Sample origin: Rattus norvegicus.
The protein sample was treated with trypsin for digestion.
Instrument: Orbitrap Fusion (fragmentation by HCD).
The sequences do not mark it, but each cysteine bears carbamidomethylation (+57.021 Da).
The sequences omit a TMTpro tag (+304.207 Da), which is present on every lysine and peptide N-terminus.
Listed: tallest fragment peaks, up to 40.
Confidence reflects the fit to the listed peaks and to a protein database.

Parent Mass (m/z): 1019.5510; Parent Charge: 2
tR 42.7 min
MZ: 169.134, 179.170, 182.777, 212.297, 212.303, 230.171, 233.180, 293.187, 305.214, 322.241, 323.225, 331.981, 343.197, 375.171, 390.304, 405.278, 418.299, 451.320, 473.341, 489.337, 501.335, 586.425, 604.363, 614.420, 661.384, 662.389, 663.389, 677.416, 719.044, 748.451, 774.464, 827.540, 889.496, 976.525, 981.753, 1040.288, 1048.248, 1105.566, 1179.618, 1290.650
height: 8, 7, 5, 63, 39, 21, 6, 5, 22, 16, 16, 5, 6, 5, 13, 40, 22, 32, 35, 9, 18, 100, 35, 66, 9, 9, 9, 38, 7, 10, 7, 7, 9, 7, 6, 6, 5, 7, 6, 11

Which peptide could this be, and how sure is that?
LADLGDSEGQAPEK (98%)

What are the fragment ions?
cleaved tag 305.214; a1+ 390.304; b1+ 418.299; y1+ 451.320; b2+ 489.337; b3+ 604.363; y3+ 677.416; y4+ 748.451; b5+ 774.464; b6+ 889.496; b7+ 976.525; b8+ 1105.566; b10+ 1290.650

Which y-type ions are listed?
y1, y3 and y4.